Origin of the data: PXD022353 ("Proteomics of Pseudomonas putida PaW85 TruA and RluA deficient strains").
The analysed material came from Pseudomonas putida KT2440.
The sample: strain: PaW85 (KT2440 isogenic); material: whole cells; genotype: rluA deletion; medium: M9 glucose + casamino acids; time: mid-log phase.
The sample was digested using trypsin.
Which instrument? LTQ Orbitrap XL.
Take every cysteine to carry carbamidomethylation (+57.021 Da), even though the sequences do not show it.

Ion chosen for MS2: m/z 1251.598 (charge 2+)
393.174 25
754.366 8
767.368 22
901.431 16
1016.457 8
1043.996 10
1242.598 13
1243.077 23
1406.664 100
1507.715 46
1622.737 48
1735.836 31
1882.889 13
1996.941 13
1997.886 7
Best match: TYQLNFIDTPGHVDFTYEVSR (secure)
Modified residues: none | Formula: C114H164N28O36 | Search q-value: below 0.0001 | Order taken from the database: T1-Q3, P10-V13, T16-R21
Identified fragments:
393.174 25 b(3)
754.366 8 y(6)
767.368 22 b(6)
901.431 16 y(7)
1016.457 8 y(8)
1043.996 10 ?
1242.598 13 parent-H2O^2
1243.077 23 parent-NH3^2
1406.664 100 y(12)
1507.715 46 y(13)
1622.737 48 y(14)
1735.836 31 y(15)
1882.889 13 y(16)
1996.941 13 y(17)
1997.886 7 ?